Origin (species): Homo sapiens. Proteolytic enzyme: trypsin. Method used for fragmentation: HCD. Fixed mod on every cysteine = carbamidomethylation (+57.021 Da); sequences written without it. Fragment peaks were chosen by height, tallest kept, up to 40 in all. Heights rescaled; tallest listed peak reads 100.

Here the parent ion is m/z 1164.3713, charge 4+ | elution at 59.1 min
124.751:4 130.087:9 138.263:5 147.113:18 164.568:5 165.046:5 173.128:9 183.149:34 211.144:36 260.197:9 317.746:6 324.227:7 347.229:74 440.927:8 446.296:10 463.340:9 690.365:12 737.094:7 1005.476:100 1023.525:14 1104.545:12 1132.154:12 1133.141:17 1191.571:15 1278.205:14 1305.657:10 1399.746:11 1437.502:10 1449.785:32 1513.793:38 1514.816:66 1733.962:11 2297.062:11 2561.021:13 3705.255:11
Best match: RQFIYSLDLAQLFIWVLREYNEVEPIILSVGEEDEVSIK as its M+1 isotope (0.90)
Modified residues: none; Species: Homo sapiens; Precursor neutral mass: 4653.456 Da (M+1 peak); Residues whose order the peaks leave open: R1-D8, L9-R18, E19-Y20, N21-E22, V23-E24, P25-L28, G31-E33, D34-E35
Assigned peaks: 1005.476 y9 | 347.229 y3 | 1513.793 b24^2 | 211.144 internal-PI | 183.149 internal-PI-CO | 147.113 y1 | 1191.571 y11 | 1278.205 b20^2 | 1023.525 b8 | 690.365 y6 | 1132.154 b18^2 | 1104.545 y10 | 1399.746 b22^2 | 446.296 y4 | 130.087 y1-NH3 | 260.197 y2 | 324.227 internal-PII